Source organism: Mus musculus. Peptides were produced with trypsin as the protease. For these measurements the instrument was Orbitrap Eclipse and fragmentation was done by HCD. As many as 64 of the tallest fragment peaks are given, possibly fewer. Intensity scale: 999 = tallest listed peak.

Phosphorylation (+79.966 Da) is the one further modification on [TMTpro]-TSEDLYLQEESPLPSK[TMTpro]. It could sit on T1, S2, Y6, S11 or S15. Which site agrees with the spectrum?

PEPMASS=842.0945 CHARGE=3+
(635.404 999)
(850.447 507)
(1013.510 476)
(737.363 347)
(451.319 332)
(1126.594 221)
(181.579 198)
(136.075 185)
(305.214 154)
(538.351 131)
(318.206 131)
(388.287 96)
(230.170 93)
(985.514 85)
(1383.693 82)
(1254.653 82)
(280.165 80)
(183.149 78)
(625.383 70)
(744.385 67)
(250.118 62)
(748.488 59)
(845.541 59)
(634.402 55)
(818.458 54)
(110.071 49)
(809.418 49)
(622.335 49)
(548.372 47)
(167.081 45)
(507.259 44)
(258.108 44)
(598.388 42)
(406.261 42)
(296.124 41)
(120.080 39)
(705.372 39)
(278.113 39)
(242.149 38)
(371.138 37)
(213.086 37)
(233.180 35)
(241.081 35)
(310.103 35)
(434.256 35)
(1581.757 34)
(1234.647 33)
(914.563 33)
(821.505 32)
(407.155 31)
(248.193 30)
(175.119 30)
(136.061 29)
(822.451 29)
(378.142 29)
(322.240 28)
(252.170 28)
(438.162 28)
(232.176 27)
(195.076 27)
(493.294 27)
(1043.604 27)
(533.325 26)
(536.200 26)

Fits S11, not S15: y3++ at 318.206, y2 at 538.351 and y3 at 635.404. The ions b6 at 1013.510, b7 at 1126.594 and b9 at 1383.693 fit S11 and not Y6. Putting the modification on S11 matches b4 at 737.363, b5 at 850.447 and b6 at 1013.510; putting it on S2 does not. It sits on S11: [TMTpro]-TSEDLYLQEES[Phospho]PLPSK[TMTpro].

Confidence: 99%
Fragment annotation: 451.32: y1 | 538.35: y2 | 635.40: y3 | 318.21: y3++ | 748.49: y4 | 845.54: y5 | 406.26: b1 | 493.29: b2 | 622.34: b3 | 737.36: b4 | 850.45: b5 | 1013.51: b6 | 1126.59: b7 | 1254.65: b8 | 1383.69: b9 | 914.56: y6-H3PO4 | 1043.60: y7-H3PO4 | 1581.76: b11-H3PO4 | 822.45: a5 | 985.51: a6 | 242.15: internal LQ | 258.11: internal QE | 378.14: internal S[Phospho]PL | 136.08: imm(Y) | 305.21: whole tag